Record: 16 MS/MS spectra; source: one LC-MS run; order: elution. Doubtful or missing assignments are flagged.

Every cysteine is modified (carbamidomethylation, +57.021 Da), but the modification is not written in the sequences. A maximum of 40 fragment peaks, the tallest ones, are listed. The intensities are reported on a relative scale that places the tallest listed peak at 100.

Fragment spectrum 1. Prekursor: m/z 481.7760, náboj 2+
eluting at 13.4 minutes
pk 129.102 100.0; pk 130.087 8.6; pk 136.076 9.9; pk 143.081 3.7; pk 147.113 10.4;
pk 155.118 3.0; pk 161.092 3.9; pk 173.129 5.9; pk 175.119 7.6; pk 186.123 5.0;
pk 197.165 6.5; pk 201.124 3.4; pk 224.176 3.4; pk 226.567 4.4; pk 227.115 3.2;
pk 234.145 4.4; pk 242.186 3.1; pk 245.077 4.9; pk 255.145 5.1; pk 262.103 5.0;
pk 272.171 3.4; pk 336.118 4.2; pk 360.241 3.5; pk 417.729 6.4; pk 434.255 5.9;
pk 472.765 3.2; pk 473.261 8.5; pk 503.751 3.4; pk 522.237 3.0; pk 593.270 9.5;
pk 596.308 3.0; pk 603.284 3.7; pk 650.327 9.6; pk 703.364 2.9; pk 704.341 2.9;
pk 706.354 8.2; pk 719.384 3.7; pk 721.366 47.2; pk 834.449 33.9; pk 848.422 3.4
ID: KLASEMRK
Conf.: confident
PTMs: none
Matched intensity: 66%
Ion assignments: 129.102 is y1-H2O; 130.087 is y1-NH3; 147.113 is y1; 224.176 is b2-H2O; 242.186 is b2; 417.729 is y7^2; 434.255 is y3; 472.765 is parent-H2O^2; 473.261 is parent-NH3^2; 650.327 is y5; 703.364 is y6-H2O; 704.341 is y6-NH3; 721.366 is y6; 834.449 is y7

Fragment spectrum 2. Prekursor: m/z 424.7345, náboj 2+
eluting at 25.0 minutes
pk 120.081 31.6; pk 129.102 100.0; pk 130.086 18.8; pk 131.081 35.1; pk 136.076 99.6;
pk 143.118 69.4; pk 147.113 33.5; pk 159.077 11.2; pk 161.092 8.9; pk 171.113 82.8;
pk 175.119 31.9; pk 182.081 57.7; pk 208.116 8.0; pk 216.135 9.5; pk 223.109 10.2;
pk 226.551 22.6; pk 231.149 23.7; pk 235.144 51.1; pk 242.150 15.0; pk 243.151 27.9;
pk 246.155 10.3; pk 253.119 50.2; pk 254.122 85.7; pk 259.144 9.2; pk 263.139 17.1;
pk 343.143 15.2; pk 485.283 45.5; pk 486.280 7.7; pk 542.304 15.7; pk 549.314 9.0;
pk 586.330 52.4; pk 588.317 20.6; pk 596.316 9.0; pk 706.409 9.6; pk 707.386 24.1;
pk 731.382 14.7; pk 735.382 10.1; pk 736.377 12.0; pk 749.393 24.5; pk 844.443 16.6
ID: VYTPNVR
Conf.: confident
PTMs: none
Matched intensity: 28%
Ion assignments: 136.076 is immonium Y; 175.119 is y1; 235.144 is a2; 263.139 is b2; 485.283 is y4; 586.330 is y5; 731.382 is y6-H2O; 749.393 is y6

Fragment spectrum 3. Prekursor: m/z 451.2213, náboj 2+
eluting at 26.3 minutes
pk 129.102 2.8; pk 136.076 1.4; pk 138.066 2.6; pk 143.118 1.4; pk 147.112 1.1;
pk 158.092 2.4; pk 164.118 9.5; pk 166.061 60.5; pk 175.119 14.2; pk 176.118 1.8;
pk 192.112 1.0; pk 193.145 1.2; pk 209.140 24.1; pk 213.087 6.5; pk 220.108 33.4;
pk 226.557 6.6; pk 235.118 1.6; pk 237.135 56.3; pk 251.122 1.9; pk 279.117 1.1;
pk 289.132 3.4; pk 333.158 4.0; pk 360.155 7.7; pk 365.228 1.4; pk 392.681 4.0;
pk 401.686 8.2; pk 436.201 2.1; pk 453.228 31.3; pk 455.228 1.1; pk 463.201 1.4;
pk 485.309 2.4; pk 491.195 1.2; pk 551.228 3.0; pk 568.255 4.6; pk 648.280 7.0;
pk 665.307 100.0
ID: VHPDFMR
Conf.: confident
PTMs: none
Matched intensity: 69%
Ion assignments: 158.092 is y1-NH3; 175.119 is y1; 209.140 is a2; 213.087 is internal PD; 235.118 is internal HP; 237.135 is b2; 251.122 is internal FM-CO; 279.117 is internal FM; 289.132 is y2-NH3; 333.158 is y5^2; 360.155 is internal PDF; 392.681 is y6-H2O^2; 401.686 is y6^2; 436.201 is y3-NH3; 453.228 is y3; 491.195 is internal PDFM; 551.228 is y4-NH3; 568.255 is y4; 648.280 is y5-NH3; 665.307 is y5

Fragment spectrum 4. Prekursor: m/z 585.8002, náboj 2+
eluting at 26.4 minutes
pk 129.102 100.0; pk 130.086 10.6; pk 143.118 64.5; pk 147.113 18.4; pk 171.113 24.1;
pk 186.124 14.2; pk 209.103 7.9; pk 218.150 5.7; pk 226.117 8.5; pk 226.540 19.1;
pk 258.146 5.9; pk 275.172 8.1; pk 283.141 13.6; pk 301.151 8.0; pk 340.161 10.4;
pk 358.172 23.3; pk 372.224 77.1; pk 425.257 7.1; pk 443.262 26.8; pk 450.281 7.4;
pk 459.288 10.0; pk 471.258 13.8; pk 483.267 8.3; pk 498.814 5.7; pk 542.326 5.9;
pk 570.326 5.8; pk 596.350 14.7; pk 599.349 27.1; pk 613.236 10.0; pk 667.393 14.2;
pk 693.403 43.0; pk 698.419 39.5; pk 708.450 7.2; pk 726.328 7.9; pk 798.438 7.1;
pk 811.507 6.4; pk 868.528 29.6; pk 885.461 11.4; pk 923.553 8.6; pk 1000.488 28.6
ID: AVDSMAHALQK
Conf.: confident
PTMs: none
Matched intensity: 41%
Ion assignments: 129.102 is y1-H2O; 130.086 is y1-NH3; 143.118 is a2; 147.113 is y1; 171.113 is b2; 258.146 is a3; 275.172 is y2; 459.288 is y4; 596.350 is y5; 667.393 is y6; 798.438 is y7; 885.461 is y8; 1000.488 is y9

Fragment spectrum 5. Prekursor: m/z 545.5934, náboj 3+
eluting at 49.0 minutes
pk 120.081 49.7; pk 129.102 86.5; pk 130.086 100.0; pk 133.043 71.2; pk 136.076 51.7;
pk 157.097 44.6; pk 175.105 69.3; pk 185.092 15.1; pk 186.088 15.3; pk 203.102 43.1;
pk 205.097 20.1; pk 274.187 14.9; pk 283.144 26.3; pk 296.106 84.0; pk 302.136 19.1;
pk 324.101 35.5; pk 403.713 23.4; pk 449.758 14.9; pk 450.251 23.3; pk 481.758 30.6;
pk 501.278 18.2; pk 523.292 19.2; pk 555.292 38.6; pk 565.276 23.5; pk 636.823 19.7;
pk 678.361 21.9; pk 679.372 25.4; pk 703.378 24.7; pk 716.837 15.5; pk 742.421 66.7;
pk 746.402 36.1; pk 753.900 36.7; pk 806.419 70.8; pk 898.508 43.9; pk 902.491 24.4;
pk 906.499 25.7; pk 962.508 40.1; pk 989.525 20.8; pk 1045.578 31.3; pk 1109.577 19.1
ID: TTCYFGVGAIDKM[Oxidation]R
Conf.: confident
PTMs: oxidation on M13
Matched intensity: 58%
Ion assignments: 120.081 is immonium F; 133.043 is immonium C(cam); 136.076 is immonium Y; 175.105 is a2; 185.092 is b2-H2O; 203.102 is b2; 283.144 is y4^2; 403.713 is y7^2; 449.758 is y9-CH4SO^2; 450.251 is y3; 481.758 is y9^2; 501.278 is y4-CH4SO; 523.292 is y10-CH4SO^2; 555.292 is y10^2; 565.276 is y4; 636.823 is y11^2; 678.361 is y5; 716.837 is y12^2; 742.421 is y7-CH4SO; 806.419 is y7; 898.508 is y9-CH4SO; 962.508 is y9; 1045.578 is y10-CH4SO; 1109.577 is y10

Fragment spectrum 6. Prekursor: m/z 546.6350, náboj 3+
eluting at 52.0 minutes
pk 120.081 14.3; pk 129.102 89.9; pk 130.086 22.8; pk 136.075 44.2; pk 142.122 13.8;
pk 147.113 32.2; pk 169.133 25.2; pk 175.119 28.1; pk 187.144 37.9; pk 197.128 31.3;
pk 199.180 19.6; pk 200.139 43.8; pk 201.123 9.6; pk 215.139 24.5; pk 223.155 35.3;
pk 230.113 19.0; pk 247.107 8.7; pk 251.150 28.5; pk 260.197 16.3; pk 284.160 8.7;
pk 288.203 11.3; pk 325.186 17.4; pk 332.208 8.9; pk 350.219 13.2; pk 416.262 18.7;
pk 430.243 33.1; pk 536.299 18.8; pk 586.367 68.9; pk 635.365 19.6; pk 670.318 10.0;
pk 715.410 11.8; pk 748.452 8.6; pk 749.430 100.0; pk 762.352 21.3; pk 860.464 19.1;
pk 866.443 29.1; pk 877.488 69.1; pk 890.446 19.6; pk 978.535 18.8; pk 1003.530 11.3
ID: HIVWVLKDEEEIK
Conf.: confident
PTMs: none
Matched intensity: 32%
Ion assignments: 129.102 is y1-H2O; 130.086 is y1-NH3; 147.113 is y1; 223.155 is a2; 251.150 is b2; 260.197 is y2; 332.208 is b3-H2O; 350.219 is b3; 536.299 is b4; 635.365 is b5; 748.452 is b6; 762.352 is y6; 890.446 is y7; 1003.530 is y8
Probably co-isolated: LTQYGLQLR, charge 2, m/z 546.31; its peaks: 175.119 is y1; 215.139 is b2; 288.203 is y2; 416.262 is y3; 586.367 is y5; 749.430 is y6; 877.488 is y7; 978.535 is y8

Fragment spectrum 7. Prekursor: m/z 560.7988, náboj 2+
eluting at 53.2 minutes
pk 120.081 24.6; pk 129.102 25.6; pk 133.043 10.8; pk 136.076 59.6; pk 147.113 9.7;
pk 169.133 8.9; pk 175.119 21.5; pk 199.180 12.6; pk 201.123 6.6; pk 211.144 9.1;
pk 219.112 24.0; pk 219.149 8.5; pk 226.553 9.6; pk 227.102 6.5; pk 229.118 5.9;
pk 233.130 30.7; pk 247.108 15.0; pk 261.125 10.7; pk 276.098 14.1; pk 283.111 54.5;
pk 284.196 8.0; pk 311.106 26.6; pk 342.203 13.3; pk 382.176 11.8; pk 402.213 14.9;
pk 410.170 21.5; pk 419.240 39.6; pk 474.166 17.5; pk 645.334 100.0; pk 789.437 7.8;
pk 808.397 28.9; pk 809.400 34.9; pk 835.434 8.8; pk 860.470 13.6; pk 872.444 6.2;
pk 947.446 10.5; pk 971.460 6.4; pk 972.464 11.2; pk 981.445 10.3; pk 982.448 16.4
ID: M[Oxidation]IAGLEEITK
Conf.: probable
PTMs: oxidation on M1
Matched intensity: 13%
Ion assignments: 129.102 is y1-H2O; 147.113 is y1; 233.130 is a2; 261.125 is b2; 789.437 is y7; 860.470 is y8
Probably co-isolated: M[Oxidation]YYPEPFR, charge 2, m/z 559.75; its peaks: 175.119 is y1; 311.106 is b2; 419.240 is y3; 474.166 is b3; 645.334 is y5; 808.397 is y6; 971.460 is y7

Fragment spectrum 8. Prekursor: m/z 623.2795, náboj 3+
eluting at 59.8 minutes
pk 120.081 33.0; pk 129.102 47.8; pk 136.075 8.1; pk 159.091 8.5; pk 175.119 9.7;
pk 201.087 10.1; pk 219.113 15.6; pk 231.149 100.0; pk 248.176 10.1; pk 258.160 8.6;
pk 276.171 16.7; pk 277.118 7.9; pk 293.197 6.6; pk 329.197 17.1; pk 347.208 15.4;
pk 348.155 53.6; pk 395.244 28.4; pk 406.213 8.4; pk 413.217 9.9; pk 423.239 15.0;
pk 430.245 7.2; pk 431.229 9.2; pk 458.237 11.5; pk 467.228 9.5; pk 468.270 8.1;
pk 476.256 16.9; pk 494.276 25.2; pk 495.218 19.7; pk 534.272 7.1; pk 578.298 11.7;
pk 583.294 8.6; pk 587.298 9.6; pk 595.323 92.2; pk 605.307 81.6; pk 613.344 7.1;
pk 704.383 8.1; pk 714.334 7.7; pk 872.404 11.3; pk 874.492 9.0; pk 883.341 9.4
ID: KDNCMSFLSAMDGVHR
Conf.: probable
PTMs: only the fixed ones
Matched intensity: 11%
Ion assignments: 120.081 is immonium F; 175.119 is y1; 468.270 is y4; 583.294 is y5; 714.334 is y6; 872.404 is y8; 883.341 is b7

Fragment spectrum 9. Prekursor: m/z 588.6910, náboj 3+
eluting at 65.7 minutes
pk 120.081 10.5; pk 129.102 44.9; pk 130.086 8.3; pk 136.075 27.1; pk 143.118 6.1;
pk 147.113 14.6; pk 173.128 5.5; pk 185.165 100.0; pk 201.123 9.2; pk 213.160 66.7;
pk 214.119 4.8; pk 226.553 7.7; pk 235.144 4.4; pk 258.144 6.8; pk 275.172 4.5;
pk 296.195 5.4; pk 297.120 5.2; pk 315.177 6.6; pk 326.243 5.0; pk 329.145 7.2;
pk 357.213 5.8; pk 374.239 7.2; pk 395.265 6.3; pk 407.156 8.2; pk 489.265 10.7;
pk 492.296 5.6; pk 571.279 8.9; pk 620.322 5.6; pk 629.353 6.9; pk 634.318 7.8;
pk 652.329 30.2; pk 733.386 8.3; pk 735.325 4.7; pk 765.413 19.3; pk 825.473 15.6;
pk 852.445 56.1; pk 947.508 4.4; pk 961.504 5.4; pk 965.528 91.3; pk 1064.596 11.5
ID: LVIAGHVDEKDLKVVK via the M+1 peak
Conf.: unlikely
Alternative assignments: KEEIKVVIPVHLFGR (unlikely)
Different peptides fit this precursor.
Ion assignments for the first candidate: 129.102 is y1-H2O; 130.086 is y1-NH3; 147.113 is y1; 173.128 is y3^2; 185.165 is a2; 213.160 is b2; 326.243 is b3; 357.213 is internal KDL
Probably co-isolated: IVLSIYDQVK, charge 2, m/z 589.34; its peaks: 374.239 is y3; 489.265 is y4; 652.329 is y5; 765.413 is y6; 852.445 is y7; 965.528 is y8; 1064.596 is y9

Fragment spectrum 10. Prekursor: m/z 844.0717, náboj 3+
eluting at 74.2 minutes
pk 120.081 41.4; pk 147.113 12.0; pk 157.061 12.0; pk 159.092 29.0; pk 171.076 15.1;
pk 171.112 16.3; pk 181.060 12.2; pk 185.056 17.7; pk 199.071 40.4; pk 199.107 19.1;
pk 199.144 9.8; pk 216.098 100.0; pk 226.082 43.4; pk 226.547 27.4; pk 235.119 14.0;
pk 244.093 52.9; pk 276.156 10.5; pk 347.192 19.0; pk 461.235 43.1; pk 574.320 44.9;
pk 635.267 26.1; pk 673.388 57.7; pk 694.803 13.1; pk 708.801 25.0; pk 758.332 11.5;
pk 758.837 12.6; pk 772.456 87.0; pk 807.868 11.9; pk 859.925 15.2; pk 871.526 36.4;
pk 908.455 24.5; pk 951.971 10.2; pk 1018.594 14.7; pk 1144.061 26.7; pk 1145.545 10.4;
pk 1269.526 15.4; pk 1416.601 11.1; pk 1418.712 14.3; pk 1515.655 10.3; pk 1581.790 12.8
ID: NEPTWSPHYDNGNFVVVINAEK
Conf.: confident
PTMs: none
Matched intensity: 72%
Ion assignments: 120.081 is immonium F; 147.113 is y1; 159.092 is immonium W; 171.112 is internal PT-CO; 199.107 is internal PT; 199.144 is internal VV; 216.098 is a2; 226.082 is b2-H2O; 235.119 is internal PH; 244.093 is b2; 276.156 is y2; 347.192 is y3; 461.235 is y4; 574.320 is y5; 673.388 is y6; 772.456 is y7; 859.925 is y15^2; 871.526 is y8; 908.455 is y16^2; 951.971 is y17^2; 1018.594 is y9; 1144.061 is y20^2; 1581.790 is y14

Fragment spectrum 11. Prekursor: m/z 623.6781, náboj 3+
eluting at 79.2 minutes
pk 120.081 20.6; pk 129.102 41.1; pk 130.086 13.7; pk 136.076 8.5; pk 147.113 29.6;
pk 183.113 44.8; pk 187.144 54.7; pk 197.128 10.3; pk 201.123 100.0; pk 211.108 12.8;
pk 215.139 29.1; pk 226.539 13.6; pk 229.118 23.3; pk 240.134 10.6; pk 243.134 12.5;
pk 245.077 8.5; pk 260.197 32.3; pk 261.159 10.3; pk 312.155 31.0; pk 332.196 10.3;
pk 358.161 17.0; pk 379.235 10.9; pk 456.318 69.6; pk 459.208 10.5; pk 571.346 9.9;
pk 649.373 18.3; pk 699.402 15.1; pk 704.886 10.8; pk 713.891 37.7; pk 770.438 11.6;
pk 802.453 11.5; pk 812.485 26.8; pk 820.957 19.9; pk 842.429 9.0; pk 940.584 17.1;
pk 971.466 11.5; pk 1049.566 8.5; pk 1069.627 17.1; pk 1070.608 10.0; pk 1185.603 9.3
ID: EVTLEDIEKIQDPVLK
Conf.: confident
PTMs: none
Matched intensity: 78%
Ion assignments: 129.102 is y1-H2O; 130.086 is y1-NH3; 147.113 is y1; 187.144 is internal TL-CO; 197.128 is internal PV; 201.123 is a2; 211.108 is b2-H2O; 215.139 is internal TL; 229.118 is b2; 243.134 is internal LE; 245.077 is internal ED; 260.197 is y2; 312.155 is b3-H2O; 358.161 is internal LED; 456.318 is y4; 459.208 is internal TLED; 571.346 is y5; 649.373 is y11^2; 699.402 is y6; 704.886 is y12-H2O^2; 713.891 is y12^2; 770.438 is y13^2; 812.485 is y7; 820.957 is y14^2; 940.584 is y8; 1069.627 is y9

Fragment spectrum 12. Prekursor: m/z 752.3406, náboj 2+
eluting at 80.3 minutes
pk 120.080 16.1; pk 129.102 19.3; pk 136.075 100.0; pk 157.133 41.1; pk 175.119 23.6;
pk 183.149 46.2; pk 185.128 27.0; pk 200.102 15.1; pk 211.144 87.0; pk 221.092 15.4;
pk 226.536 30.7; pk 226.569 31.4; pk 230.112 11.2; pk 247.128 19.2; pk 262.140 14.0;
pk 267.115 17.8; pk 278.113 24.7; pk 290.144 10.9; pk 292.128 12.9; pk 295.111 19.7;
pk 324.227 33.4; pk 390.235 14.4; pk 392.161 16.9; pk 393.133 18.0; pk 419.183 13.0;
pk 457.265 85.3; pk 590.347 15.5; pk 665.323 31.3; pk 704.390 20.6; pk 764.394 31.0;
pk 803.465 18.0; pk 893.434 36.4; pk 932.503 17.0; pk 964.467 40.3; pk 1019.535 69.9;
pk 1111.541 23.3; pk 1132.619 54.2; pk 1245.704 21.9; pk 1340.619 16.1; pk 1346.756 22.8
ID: YGGDFAEVFVEDR
Conf.: confident
PTMs: none
Matched intensity: 34%
Ion assignments: 120.080 is immonium F; 136.075 is immonium Y; 175.119 is y1; 221.092 is b2; 278.113 is b3; 290.144 is y2; 393.133 is b4; 419.183 is y3; 665.323 is y5; 764.394 is y6; 893.434 is y7; 964.467 is y8; 1111.541 is y9; 1340.619 is y12
Probably co-isolated: LAQESSYQTLLSEVNSLKDK, charge 3, m/z 751.73; its peaks: 185.128 is b2; 262.140 is y2; 390.235 is y3; 590.347 is y5; 704.390 is y6; 803.465 is y7; 932.503 is y8; 1019.535 is y9; 1132.619 is y10; 1245.704 is y11; 1346.756 is y12

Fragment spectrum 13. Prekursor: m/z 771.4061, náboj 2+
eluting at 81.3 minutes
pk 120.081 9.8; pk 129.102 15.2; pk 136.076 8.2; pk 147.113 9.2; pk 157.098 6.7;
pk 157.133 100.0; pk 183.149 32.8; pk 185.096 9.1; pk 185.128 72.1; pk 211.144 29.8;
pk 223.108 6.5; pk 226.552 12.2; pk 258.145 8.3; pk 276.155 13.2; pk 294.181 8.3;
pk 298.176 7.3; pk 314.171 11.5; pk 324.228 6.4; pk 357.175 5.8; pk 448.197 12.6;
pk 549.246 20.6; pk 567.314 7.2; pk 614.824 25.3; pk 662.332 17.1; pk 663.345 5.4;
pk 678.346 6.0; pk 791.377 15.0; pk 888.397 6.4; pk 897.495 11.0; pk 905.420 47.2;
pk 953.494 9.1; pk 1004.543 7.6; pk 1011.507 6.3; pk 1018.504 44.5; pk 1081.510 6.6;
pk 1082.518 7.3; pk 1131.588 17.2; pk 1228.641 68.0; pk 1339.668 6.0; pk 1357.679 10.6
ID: AIEPLLNELTGDEK
Conf.: confident
PTMs: none
Matched intensity: 81%
Ion assignments: 129.102 is y1-H2O; 147.113 is y1; 157.133 is a2; 183.149 is internal PL-CO; 185.128 is b2; 211.144 is internal PL; 258.145 is y2-H2O; 276.155 is y2; 314.171 is b3; 324.228 is internal PLL; 357.175 is internal LNE; 549.246 is y5; 567.314 is internal PLLNE; 614.824 is y11^2; 662.332 is y6; 791.377 is y7; 888.397 is y8-NH3; 905.420 is y8; 1018.504 is y9; 1131.588 is y10; 1228.641 is y11; 1339.668 is y12-H2O; 1357.679 is y12

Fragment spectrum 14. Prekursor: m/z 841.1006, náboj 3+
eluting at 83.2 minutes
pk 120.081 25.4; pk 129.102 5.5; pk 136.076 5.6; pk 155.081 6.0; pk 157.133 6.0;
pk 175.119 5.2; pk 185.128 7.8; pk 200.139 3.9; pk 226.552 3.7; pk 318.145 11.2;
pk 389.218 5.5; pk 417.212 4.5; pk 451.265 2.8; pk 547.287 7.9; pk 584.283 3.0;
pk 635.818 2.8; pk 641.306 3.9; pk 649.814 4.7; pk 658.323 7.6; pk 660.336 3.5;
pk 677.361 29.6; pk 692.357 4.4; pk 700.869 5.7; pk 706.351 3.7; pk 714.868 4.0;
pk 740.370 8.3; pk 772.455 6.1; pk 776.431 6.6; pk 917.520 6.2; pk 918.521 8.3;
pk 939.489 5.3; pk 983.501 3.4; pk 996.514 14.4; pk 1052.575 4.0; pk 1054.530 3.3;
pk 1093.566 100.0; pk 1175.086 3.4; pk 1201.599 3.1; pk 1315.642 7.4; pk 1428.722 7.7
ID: LAFDHGVKDAFNIPGYVPEYIR
Conf.: confident
PTMs: none
Matched intensity: 84%
Ion assignments: 120.081 is immonium F; 136.076 is immonium Y; 155.081 is internal PG; 157.133 is a2; 175.119 is y1; 185.128 is b2; 318.145 is internal PGY; 417.212 is internal PGYV; 451.265 is y3; 547.287 is y9^2; 584.283 is b5; 641.306 is b6; 649.814 is b12-NH3^2; 658.323 is b12^2; 660.336 is y5-NH3; 677.361 is y5; 706.351 is b13-NH3^2; 714.868 is b13^2; 740.370 is b7; 776.431 is y6; 939.489 is y7; 983.501 is b9; 996.514 is y8; 1054.530 is b10; 1093.566 is y9; 1201.599 is b11; 1315.642 is b12; 1428.722 is b13

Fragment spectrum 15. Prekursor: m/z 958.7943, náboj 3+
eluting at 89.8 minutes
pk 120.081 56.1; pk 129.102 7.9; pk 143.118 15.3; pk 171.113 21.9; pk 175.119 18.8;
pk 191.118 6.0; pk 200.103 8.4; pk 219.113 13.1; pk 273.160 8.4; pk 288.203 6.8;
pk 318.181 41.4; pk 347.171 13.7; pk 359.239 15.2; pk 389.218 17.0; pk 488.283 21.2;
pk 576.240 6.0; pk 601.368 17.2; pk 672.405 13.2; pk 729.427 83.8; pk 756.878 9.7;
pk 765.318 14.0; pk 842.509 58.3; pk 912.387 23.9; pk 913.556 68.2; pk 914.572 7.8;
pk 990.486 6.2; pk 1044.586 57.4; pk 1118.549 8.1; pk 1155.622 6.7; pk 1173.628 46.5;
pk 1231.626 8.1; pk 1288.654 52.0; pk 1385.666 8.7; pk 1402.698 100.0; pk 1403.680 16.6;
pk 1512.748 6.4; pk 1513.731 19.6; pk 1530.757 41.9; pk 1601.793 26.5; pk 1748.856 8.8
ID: KLEEYNGGVQLFVEENIFGGECSAGK
Conf.: possible
Ion assignments: 120.081 is immonium F; 129.102 is y1-H2O; 765.318 is y8; 912.387 is y9; 990.486 is b9; 1118.549 is b10; 1231.626 is b11

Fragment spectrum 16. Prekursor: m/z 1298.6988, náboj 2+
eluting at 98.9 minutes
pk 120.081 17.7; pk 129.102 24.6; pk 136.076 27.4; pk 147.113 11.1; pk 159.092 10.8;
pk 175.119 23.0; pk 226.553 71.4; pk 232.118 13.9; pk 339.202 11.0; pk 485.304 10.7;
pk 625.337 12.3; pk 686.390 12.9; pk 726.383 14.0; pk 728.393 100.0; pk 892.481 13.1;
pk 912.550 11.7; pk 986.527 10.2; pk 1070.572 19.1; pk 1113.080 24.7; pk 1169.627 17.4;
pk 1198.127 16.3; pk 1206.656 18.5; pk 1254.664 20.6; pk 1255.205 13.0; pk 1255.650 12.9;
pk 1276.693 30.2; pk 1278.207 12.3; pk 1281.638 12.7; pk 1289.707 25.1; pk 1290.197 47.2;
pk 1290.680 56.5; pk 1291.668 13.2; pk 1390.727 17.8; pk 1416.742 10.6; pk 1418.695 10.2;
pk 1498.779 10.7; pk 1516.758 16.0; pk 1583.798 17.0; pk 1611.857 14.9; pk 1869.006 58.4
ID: TLLERDPHSVLEGMIIAAYAIGAR
Conf.: possible
Ion assignments: 136.076 is immonium Y; 175.119 is y1; 728.393 is b6; 1070.572 is y20^2; 1206.656 is y12; 1289.707 is parent-H2O^2; 1290.197 is parent-NH3^2; 1390.727 is b12; 1869.006 is y18

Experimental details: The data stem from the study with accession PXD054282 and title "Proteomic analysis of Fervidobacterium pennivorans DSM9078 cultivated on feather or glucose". The sample was sourced from Fervidobacterium pennivorans DSM 9078. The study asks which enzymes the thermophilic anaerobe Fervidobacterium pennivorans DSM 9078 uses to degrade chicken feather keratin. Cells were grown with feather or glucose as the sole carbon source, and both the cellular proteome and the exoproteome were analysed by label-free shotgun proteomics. Recorded for this sample: strain: DSM 9078; genome: CP003260. Digested with trypsin. Tandem mass spectra were obtained on Orbitrap Exploris 480.